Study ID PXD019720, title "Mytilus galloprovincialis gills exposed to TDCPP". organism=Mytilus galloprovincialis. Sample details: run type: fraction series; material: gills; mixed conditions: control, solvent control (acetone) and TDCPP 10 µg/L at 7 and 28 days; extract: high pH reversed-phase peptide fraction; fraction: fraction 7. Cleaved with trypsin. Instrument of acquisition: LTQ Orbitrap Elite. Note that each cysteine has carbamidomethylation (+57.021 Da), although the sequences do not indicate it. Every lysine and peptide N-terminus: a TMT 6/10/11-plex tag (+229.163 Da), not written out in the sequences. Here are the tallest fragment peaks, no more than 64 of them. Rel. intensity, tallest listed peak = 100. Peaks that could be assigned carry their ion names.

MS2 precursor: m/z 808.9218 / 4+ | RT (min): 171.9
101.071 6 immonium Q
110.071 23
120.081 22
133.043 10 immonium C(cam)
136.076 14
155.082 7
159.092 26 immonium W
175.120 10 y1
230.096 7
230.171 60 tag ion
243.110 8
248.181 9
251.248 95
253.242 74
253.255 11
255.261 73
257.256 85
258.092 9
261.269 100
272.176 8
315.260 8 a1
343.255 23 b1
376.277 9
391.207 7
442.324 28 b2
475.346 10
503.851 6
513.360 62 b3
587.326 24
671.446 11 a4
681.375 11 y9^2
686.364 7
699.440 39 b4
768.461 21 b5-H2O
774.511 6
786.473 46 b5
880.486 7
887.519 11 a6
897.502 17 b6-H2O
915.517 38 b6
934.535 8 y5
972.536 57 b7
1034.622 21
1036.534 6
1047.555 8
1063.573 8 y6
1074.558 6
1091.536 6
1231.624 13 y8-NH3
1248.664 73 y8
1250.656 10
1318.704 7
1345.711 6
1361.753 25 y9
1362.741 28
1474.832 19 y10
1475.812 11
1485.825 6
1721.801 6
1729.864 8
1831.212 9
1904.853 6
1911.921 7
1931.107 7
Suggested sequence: IVAWSEGPCTNQWLIGQEECLKR (99%)
Calculated mass: 3231.6575 Da | Error: +0.2 ppm | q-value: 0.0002 | Protein: N-acetyl-D-glucosamine kinase (MGAL_10B071973, A0A8B6CSN9) | Location: 28-50 | Organism: Mytilus galloprovincialis | Order not shown by the fragments: P8-W13, G16-Q17, E19-K22